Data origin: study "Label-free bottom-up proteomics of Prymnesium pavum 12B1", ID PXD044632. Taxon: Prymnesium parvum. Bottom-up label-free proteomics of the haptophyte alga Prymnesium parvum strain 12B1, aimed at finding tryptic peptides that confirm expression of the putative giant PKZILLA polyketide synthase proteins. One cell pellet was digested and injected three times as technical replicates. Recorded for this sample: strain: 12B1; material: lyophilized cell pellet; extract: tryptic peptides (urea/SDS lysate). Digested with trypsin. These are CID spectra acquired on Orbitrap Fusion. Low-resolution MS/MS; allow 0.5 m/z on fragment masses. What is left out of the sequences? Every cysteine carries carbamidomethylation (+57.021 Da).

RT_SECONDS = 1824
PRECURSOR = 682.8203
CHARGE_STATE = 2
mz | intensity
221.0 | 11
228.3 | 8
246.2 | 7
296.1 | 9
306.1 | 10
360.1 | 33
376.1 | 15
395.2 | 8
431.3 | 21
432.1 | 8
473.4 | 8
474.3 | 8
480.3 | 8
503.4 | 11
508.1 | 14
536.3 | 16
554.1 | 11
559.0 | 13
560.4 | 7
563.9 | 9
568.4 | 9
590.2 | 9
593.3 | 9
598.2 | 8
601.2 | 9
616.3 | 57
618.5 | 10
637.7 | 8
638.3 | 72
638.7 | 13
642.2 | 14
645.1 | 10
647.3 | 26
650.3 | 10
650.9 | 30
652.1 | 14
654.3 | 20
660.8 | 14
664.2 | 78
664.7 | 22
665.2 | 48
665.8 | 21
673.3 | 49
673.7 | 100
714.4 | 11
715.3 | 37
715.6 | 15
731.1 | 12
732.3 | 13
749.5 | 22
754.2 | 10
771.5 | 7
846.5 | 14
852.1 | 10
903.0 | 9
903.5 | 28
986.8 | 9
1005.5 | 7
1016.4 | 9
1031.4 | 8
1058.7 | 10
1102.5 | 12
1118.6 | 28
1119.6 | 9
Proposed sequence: M(+15.99)VSQGMVGQANAR
Chance of being right: 0.99
Formula: C53H93N19O19S2 | Precursor mass error: -5.6 ppm | Explained intensity: 35% | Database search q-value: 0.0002 | Protein's organism: Prymnesium parvum | Order not fixed by the main ion series: M1-V2, G8-Q9, A12-R13
Annotated peaks: 246.2 (y2); 360.1 (y3); 431.3 (y4); 616.3 (y6); 715.3 (y7); 846.5 (y8); 903.5 (y9); 1031.4 (y10); 1118.6 (y11); 650.3 (b6); 749.5 (b7); 1005.5 (b10); 228.3 (y2-H2O); 732.3 (b7-NH3); 1102.5 (b11-NH3); 673.7 (p-H2O²⁺)